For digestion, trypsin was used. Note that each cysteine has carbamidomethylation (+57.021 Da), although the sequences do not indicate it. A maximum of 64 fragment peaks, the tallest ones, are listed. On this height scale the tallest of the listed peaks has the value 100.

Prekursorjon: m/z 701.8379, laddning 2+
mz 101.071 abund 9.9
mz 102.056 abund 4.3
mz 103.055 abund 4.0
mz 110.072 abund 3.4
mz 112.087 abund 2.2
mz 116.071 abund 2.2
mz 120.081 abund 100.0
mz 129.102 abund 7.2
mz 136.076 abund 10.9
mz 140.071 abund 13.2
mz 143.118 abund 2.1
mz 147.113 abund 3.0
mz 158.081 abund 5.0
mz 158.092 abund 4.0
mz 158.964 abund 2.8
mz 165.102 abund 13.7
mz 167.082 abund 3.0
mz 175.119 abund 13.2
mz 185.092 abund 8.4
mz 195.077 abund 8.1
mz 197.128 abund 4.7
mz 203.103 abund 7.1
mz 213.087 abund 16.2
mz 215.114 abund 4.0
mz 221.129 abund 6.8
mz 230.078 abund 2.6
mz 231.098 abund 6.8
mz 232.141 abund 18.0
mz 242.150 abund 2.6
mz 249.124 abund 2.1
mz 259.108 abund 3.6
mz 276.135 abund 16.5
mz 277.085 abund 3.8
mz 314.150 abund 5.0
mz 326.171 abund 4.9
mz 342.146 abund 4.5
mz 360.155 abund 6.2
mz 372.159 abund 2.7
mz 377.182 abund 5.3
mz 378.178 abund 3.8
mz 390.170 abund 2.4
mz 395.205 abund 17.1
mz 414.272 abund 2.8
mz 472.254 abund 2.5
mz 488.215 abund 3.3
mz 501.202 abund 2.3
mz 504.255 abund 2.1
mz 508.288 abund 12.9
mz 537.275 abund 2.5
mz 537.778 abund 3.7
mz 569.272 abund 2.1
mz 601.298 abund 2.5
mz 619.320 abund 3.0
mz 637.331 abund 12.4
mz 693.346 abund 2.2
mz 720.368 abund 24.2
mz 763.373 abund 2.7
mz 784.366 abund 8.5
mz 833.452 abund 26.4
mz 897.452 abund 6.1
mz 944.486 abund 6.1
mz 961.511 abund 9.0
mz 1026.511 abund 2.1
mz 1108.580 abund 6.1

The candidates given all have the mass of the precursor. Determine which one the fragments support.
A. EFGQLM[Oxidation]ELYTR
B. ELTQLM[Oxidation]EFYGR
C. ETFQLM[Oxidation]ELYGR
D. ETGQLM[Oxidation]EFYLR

Selected: C, ETFQLM[Oxidation]ELYGR. How many b and y ions match? 1 for A, 3 for B, 8 for C and 2 for D.

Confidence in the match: very strong, 99%
Annotation: 120.081 (immonium F); 833.452 (y7-64); 720.368 (y6-64); 232.141 (y2); 395.205 (y3); 276.135 (int FQ); 213.087 (b2-18); 175.119 (y1); 508.288 (y4); 637.331 (y5); 136.076 (immonium Y); 101.071 (immonium Q); 961.511 (y8-64); 784.366 (y6); 203.103 (a2); 221.129 (int TF-28); 231.098 (b2); 360.155 (b3-18); 1108.580 (y9-64); 897.452 (y7); 377.182 (int TFQ); 102.056 (a1); 158.092 (y1-17); 215.114 (y2-17); 277.085 (int M[Oxidation]E); 378.178 (y3-17); 488.215 (b4-18); 372.159 (int LM[Oxidation]E-18); 242.150 (int QL); 601.298 (b5-18); 390.170 (int LM[Oxidation]E); 112.087 (immonium R-17); 504.255 (y8-18^2); 249.124 (int TF)